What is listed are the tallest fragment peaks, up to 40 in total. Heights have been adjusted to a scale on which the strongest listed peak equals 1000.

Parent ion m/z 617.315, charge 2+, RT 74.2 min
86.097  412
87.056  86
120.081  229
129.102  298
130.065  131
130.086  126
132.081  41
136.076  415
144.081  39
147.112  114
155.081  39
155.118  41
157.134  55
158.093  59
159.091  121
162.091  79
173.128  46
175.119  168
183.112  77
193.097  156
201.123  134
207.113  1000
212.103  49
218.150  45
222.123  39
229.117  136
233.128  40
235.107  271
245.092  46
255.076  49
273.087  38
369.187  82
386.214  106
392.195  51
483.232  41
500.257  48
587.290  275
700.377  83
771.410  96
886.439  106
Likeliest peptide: SFLDALSNPNR - confident
Theoretical neutral mass: 1232.6149 Da
Intensity explained: 64%
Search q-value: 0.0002
Protein: Indole-3-glycerol phosphate synthase (trpC, A0A0B6ABX9)
Location: 28-38
Organism: Priestia megaterium
Precursor neutral mass: 1232.615 Da
Assigned peaks:
175.12  y1 +R
386.21  y3 +PN
500.26  y4 +N
587.29  y5 +S
700.38  y6 +L
771.41  y7 +A
886.44  y8 +D
235.11  b2 +SF
158.09  y1-17
369.19  y3-17
483.23  y4-17
207.11  a2
173.13  internal LS-28
183.11  internal LS-18
201.12  internal LS
212.10  internal NP
229.12  internal LD
86.10  imm. L/I
87.06  imm. N
120.08  imm. F

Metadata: Organism of origin: Priestia megaterium NBRC 15308 = ATCC 14581. The sample: strain: NBRC 15308 (ATCC 14581). Digestion of the proteins employed trypsin. What were the spectra measured on? Q Exactive.